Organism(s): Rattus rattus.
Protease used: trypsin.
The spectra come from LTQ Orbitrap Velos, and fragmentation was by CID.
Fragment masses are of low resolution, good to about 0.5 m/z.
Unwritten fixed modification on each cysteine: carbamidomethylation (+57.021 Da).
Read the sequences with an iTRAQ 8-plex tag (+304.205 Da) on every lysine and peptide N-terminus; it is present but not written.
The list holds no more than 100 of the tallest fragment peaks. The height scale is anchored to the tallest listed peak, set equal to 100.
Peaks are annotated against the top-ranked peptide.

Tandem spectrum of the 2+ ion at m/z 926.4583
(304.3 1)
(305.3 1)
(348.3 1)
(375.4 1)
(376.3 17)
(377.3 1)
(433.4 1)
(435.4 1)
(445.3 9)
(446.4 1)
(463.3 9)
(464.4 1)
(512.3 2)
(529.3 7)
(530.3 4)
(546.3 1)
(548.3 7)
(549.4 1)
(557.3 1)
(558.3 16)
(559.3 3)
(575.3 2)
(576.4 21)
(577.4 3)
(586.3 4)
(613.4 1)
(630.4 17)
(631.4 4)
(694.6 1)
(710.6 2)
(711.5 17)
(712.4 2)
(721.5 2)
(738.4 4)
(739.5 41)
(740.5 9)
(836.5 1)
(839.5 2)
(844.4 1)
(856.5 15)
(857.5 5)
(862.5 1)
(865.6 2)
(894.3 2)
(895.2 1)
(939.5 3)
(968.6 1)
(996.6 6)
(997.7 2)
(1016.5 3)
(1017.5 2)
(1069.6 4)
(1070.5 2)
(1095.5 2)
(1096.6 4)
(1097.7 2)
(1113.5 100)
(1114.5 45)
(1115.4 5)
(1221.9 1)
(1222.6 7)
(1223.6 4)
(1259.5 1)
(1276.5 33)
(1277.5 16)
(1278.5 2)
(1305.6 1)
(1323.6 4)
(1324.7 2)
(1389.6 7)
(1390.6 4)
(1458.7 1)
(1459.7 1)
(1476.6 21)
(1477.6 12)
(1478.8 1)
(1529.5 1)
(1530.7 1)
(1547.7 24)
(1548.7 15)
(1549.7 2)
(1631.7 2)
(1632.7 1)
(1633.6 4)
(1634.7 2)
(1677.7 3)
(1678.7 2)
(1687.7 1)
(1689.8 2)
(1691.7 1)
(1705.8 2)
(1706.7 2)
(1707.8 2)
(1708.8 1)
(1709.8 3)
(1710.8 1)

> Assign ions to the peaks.
529.3 -> y4; 630.4 -> y5; 856.5 -> y7; 1016.5 -> y8; 1113.5 -> y9; 1276.5 -> y10; 1389.6 -> y11; 1476.6 -> y12; 376.3 -> b1; 463.3 -> b2; 576.4 -> b3; 739.5 -> b4; 996.6 -> b6; 1222.6 -> b8; 1323.6 -> b9; 1677.7 -> b12; 512.3 -> y4-NH3; 1095.5 -> y9-H2O; 1096.6 -> y9-NH3; 445.3 -> b2-H2O; 558.3 -> b3-H2O; 721.5 -> b4-H2O; 548.3 -> a3; 711.5 -> a4; 377.3 -> b1 M+1; 446.4 -> b2-H2O M+1; 464.4 -> b2 M+1; 577.4 -> b3 M+1; 631.4 -> y5 M+1; 740.5 -> b4 M+1; 857.5 -> y7 M+1; 997.7 -> b6 M+1; 1017.5 -> y8 M+1; 1097.7 -> y9-NH3 M+1; 1114.5 -> y9 M+1; 1223.6 -> b8 M+1; 1277.5 -> y10 M+1; 1324.7 -> b9 M+1; 1390.6 -> y11 M+1; 1477.6 -> y12 M+1; 1678.7 -> b12 M+1

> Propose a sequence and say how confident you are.
- ASLYPCPETPQER (confidence 99%)

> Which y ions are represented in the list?
y4, y5, y7, y8, y9, y10, y11 and y12.

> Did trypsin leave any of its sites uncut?
The peptide contains none.

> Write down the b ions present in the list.
b1, b2, b3, b4, b6, b8, b9 and b12.